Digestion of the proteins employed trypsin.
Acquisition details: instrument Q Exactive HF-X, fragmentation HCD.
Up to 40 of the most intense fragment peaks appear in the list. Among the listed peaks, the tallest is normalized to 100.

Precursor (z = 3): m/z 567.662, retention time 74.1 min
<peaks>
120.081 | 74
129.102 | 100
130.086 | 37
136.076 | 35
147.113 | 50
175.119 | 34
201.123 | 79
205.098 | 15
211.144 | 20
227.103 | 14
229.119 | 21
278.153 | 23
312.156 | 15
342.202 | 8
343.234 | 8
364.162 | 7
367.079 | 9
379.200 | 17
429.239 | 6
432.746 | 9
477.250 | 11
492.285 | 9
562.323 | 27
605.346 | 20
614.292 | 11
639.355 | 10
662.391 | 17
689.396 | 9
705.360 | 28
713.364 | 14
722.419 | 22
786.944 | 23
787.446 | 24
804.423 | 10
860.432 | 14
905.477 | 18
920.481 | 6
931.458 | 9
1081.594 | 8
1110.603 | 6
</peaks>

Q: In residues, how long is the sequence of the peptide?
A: 15 amino acid residues.

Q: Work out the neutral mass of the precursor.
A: The neutral mass is 1699.964 Da, from (m/z − 1.00728) × 3.

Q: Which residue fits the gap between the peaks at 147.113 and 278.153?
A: The gap equals 131.040 and corresponds to methionine (M), which has a residue mass of 131.040.

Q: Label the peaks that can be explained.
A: {"147.113": "y1", "278.153": "y2", "379.200": "y3", "492.285": "y4", "662.391": "y6", "722.419": "y13^2", "786.944": "y14^2", "605.346": "b11^2", "129.102": "y1-H2O", "130.086": "y1-NH3", "342.202": "internal DIL", "787.446": "y14^2 13C"}

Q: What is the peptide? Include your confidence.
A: KENGLRDILAVLTMK
Est. probability: 99%

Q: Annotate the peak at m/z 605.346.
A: That's b11^2 at m/z 605.346, in other words the first 11 residues (KENGLRDILAV), charge 2+.

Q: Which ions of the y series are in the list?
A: y1, y2, y3, y4, y6, y13 and y14.

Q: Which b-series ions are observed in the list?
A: b11.

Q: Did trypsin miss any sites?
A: 2 (after K1 and R6).